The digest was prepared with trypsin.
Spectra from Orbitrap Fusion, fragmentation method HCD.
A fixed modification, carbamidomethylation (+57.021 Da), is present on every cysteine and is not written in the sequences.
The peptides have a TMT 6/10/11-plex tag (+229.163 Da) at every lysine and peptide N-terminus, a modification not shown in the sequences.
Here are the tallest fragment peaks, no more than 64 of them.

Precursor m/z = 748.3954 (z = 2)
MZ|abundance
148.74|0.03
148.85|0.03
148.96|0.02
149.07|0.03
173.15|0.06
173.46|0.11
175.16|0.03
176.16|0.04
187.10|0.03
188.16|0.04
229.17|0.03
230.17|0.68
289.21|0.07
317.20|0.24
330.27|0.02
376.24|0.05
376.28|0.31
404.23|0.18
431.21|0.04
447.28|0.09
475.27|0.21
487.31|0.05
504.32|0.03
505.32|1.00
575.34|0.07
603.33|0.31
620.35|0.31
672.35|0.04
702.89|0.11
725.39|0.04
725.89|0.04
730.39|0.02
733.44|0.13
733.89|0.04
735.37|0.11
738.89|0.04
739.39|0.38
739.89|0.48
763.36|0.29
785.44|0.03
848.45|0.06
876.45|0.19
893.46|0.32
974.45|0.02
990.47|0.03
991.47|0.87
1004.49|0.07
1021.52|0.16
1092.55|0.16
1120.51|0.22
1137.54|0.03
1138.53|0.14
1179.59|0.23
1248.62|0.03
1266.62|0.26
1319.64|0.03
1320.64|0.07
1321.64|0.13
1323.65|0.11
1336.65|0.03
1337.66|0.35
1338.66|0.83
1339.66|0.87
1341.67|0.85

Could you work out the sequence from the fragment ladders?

The precursor's neutral mass is 1494.776 Da, given m/z 748.3954 and charge 2+.

Here is the y series, read from the C-terminus and starting from water plus a proton (19.018):
y1 376.28: +357.26 = K(+229.16)
y2 505.32: +129.04 = E
y3 620.35: +115.03 = D
y5 893.46: +273.11 = perhaps C(+57.02) + L/I, or S + W (order unknown)
y6 1021.52: +128.06 = Q
y7 1092.55: +71.03 = A
y8 1179.59: +87.04 = S
MH+ minus the last y ion: 316.19 = S with the terminal +229.16

The b series is read from the N-terminus and starts from a proton (1.007):
b1 317.20: +316.19 = S with the terminal +229.16
b2 404.23: +87.03 = S
b3 475.27: +71.04 = A
b4 603.33: +128.06 = Q
b5 763.36: +160.03 = C(+57.02)
b6 876.45: +113.09 = L/I
b7 991.47: +115.02 = D
b8 1120.51: +129.04 = E
Mass difference, last b ion to MH+ minus H2O: 357.26 = K(+229.16)

The matched sequence, SSAQCIDEK, has a theoretical mass of 1494.775 Da. Telling L from I takes more than these masses.

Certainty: 0.99
Annotation:
376.28: y1
505.32: y2
620.35: y3
893.46: y5
1021.52: y6
1092.55: y7
1179.59: y8
317.20: b1
404.23: b2
475.27: b3
603.33: b4
763.36: b5
876.45: b6
991.47: b7
1120.51: b8
487.31: y2-H2O
1004.49: y6-NH3
974.45: b7-NH3
289.21: a1
376.24: a2
447.28: a3
575.34: a4
735.37: a5
848.45: a6
739.39: parent-H2O++
739.89: parent-NH3++
230.17: tag ion